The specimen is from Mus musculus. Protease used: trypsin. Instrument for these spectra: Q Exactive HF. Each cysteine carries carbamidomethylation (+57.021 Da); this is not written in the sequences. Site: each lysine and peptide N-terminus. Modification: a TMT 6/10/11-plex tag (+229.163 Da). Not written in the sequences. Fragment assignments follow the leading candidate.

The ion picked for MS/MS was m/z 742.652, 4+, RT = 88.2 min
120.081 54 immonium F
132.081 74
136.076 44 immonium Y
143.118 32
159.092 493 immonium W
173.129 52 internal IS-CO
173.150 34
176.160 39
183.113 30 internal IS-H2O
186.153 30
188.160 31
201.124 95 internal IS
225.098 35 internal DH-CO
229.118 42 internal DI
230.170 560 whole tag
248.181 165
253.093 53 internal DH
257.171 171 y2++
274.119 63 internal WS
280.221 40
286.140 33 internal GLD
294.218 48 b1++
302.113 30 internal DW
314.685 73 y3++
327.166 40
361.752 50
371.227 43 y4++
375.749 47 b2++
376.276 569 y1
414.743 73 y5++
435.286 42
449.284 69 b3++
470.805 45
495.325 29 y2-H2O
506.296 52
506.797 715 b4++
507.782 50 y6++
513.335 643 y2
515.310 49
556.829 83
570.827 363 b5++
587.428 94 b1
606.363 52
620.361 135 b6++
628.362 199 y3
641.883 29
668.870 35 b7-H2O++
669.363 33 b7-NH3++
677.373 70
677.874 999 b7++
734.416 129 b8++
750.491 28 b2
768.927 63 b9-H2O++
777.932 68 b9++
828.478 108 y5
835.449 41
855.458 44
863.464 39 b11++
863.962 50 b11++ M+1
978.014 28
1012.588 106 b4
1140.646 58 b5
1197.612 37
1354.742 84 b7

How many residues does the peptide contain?
A total of 19 residues.

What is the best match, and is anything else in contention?
KYFDQVDISNGLDWSLDHK (confidence 0.99)

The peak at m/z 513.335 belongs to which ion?
That's y2 at m/z 513.335, in other words the last 2 residues (HK), charge 1+.